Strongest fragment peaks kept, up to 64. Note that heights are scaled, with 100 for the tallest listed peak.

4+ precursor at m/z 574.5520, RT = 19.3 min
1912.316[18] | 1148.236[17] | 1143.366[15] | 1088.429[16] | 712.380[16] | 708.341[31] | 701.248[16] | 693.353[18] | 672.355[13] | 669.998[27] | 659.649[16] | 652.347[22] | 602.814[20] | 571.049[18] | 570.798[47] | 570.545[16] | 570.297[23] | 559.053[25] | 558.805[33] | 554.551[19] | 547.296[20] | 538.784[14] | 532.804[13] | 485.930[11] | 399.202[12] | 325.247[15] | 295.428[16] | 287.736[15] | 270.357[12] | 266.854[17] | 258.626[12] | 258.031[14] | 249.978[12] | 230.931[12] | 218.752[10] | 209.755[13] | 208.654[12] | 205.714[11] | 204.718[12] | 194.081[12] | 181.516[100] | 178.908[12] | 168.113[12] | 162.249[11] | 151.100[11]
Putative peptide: RAQLQDHNLQVQLEKM(ox)EAK
Match confidence: 0.90
Chemical formula: C96H163N31O32S
Mass error: -0.5 ppm
Bonds covered: 5 of 18
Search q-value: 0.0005
Taxon: Chlamydomonas reinhardtii
Observed mass: 2294.179 Da
Order not fixed by the main ion series: R1-D6, H7-L9, Q12-E17, A18-K19
Annotated peaks:
1912.316[18] [unknown] | 1148.236[17] [unknown] | 1143.366[15] [unknown] | 1088.429[16] [unknown] | 712.380[16] [b(6)] | 708.341[31] [unknown] | 701.248[16] [unknown] | 693.353[18] [b(17)+++] | 672.355[13] [unknown] | 669.998[27] [unknown] | 659.649[16] [unknown] | 652.347[22] [b(11)++] | 602.814[20] [b(10)++] | 571.049[18] [unknown] | 570.798[47] [unknown] | 570.545[16] [p-NH3++++ isotope] | 570.297[23] [p-NH3++++] | 559.053[25] [unknown] | 558.805[33] [unknown] | 554.551[19] [unknown] | 547.296[20] [unknown] | 538.784[14] [b(9)++] | 532.804[13] [unknown] | 485.930[11] [unknown] | 399.202[12] [unknown] | 325.247[15] [unknown] | 295.428[16] [unknown] | 287.736[15] [unknown] | 270.357[12] [unknown] | 266.854[17] [unknown] | 258.626[12] [unknown] | 258.031[14] [unknown] | 249.978[12] [unknown] | 230.931[12] [unknown] | 218.752[10] [unknown] | 209.755[13] [unknown] | 208.654[12] [unknown] | 205.714[11] [unknown] | 204.718[12] [unknown] | 194.081[12] [unknown] | 181.516[100] [unknown] | 178.908[12] [unknown] | 168.113[12] [unknown] | 162.249[11] [unknown] | 151.100[11] [unknown]

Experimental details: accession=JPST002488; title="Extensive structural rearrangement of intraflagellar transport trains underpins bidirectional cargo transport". The biological source of the sample is Chlamydomonas reinhardtii. Sample conditions: strain: CC-4422 (dhc1b-3, mt+); genotype: dhc1b-3 temperature-sensitive dynein-2 heavy chain mutant; material: cilia; treatment: 34 °C for 10 hours, in situ DSSO cross-linking; medium: Tris-acetate-phosphate (TAP); extract: DSSO cross-linked peptides, size exclusion chromatography fraction; fraction: SEC C4. The protein sample was treated with trypsin for digestion. Instrument: Orbitrap Eclipse.